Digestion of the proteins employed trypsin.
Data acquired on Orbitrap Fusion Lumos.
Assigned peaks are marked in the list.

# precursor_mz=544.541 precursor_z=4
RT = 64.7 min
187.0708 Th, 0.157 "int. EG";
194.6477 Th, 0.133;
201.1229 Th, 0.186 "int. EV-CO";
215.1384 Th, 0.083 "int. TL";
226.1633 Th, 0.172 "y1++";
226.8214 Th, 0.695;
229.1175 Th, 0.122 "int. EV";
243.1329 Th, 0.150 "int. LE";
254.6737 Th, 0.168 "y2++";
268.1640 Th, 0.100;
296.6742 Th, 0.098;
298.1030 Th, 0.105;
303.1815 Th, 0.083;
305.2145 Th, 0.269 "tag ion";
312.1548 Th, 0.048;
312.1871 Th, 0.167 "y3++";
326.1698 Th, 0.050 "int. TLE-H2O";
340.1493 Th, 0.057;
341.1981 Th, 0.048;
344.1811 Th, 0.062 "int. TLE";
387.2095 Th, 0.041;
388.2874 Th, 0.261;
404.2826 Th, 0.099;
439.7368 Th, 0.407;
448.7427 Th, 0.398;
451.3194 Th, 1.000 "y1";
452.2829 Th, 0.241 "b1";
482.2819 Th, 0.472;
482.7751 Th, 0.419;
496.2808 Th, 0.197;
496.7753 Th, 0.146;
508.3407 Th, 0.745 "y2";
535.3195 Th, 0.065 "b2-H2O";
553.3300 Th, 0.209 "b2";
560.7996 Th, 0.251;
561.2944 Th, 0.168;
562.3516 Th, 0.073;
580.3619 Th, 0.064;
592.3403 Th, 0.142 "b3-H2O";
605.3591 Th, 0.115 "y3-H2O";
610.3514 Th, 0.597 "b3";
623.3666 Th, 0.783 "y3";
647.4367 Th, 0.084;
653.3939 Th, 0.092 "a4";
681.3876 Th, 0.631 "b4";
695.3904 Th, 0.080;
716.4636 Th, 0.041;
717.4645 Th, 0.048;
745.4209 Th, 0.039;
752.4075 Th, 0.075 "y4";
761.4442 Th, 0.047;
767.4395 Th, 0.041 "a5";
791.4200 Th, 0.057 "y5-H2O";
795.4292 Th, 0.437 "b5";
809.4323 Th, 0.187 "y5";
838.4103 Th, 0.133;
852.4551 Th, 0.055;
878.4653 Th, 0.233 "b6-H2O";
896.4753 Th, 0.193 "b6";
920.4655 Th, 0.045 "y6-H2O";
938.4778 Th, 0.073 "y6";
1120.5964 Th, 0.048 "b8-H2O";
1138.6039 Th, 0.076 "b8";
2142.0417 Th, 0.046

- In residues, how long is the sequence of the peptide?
  It has 15 residues.

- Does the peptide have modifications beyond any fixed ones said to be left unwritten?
  Yes, the peptide carries a TMTpro tag on the N-terminus, deamidation on N13 and a TMTpro tag on K15.

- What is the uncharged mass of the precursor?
  2174.135 Da, calculated as (m/z − 1.00728) × 4.

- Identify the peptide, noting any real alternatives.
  {"(+304.21)-FTGANTLEVEGEN(+0.98)GK(+304.21)": "99%"}

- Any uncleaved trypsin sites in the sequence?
  None present.